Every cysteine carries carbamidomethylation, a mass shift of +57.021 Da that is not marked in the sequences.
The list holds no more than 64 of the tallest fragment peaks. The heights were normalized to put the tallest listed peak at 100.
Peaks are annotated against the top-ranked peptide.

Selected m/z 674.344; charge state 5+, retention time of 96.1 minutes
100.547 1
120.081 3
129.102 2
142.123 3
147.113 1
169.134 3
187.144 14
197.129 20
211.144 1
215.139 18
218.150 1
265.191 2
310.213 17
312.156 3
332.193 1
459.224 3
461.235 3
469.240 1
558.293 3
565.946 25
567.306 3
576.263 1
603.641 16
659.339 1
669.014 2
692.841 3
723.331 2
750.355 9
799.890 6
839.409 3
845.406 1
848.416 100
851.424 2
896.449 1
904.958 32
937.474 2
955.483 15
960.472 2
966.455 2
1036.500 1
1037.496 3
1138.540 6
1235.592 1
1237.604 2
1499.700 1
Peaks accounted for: 147.113 y1, 937.474 y8, 469.240 y8²⁺, 1036.500 b19²⁺, 129.102 y1-H2O, 120.081 immonium F
Likeliest peptide: SGPRDHVFIYFTDHGATGILVFPNDDLHVK (confidence 60%)
Observed mass: 3366.684 Da

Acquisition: Sample source (organism): Mus musculus. Experimental condition: genotype: wild type; health: healthy. Protein cleavage by trypsin. Acquired on Q Exactive HF-X with HCD.